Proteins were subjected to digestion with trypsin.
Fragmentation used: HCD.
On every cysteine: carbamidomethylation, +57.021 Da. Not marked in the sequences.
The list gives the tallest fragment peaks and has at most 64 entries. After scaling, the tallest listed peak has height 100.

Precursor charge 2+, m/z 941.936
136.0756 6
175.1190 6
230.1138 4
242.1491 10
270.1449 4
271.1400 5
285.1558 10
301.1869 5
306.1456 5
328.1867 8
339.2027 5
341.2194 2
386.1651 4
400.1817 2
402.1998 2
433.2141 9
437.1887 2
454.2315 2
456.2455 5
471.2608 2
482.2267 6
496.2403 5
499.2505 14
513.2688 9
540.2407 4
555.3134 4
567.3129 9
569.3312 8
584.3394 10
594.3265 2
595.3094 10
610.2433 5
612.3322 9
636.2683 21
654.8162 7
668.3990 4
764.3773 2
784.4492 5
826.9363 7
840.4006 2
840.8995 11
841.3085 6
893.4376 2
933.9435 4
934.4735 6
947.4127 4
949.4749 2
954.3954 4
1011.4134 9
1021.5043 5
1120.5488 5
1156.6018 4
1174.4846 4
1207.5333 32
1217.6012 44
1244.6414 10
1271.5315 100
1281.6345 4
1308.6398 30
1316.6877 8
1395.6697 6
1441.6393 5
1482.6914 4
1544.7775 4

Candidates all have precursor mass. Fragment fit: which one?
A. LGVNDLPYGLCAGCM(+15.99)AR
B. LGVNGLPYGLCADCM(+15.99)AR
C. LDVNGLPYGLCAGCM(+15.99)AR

Which one? C, LDVNGLPYGLCAGCM(+15.99)AR. Match counts for b and y ions: 10 for A, 1 for B and 12 for C.

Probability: 0.99
Marked peaks: 136.0756: imm. Y, 175.1190: y1+, 271.1400: int(VNG), 285.1558: int(NGL), 328.1867: b3+, 386.1651: int(DVNG), 482.2267: b5-NH3+, 499.2505: b5+, 584.3394: a6+, 594.3265: b6-H2O+, 595.3094: b6-NH3+, 610.2433: y5+, 612.3322: b6+, 636.2683: y11++, 841.3085: y7+, 947.4127: y9-CH4SO+, 954.3954: y8+, 1011.4134: y9+, 1174.4846: y10+, 1207.5333: y11-CH4SO+, 1271.5315: y11+, 1441.6393: y13+